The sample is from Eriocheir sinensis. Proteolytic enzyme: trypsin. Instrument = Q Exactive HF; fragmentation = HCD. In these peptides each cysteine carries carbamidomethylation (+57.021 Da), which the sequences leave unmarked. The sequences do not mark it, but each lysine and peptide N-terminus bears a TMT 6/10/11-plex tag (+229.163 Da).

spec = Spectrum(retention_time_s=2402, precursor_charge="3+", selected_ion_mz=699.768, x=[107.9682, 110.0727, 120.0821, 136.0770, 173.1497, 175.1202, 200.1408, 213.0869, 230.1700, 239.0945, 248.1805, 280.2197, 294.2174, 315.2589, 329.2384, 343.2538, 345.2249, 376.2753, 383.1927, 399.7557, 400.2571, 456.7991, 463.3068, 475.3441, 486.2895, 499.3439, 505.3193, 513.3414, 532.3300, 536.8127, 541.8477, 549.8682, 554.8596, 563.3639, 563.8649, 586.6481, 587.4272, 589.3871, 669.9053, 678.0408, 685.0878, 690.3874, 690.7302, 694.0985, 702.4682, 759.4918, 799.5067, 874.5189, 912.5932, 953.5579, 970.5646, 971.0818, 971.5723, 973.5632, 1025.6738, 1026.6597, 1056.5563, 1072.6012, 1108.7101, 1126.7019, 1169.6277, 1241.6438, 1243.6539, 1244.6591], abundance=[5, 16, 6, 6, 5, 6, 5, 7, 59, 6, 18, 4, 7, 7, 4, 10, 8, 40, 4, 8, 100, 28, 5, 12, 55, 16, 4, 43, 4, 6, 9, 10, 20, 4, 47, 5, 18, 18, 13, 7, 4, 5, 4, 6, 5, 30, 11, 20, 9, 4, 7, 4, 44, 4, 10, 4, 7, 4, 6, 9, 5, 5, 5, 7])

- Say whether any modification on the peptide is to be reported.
  Yes, as follows: deamidation on N8.

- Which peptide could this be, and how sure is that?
    KPDIITPN(deam)GLNVK [very high]

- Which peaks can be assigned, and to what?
  b3(2+) 400.2571, cleaved tag 230.1700, y7(2+) 486.2895, b6(2+) 563.8649, y7 971.5723, b5(2+) 513.3414, y1 376.2753, y5 759.4918, b4(2+) 456.7991, y6 874.5189, b6-H2O(2+) 554.8596, b1 587.4272, y3 589.3871, b8(2+) 669.9053, y2 475.3441, b3 799.5067, b5 1025.6738, b4 912.5932, internal PD 213.0869, b1(2+) 294.2174, b6-H2O 1108.7101, precursor-NH3(3+) 694.0985, y8(2+) 536.8127, y4 702.4682, internal PN(deam)GL 383.1927

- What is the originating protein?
  Glycogen [starch] synthase (A0A6S4HKC6), residues 282 to 294.

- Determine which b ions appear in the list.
  b1, b3, b4, b5, b6 and b8.

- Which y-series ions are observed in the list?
  y1, y2, y3, y4, y5, y6, y7 and y8.

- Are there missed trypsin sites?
  None.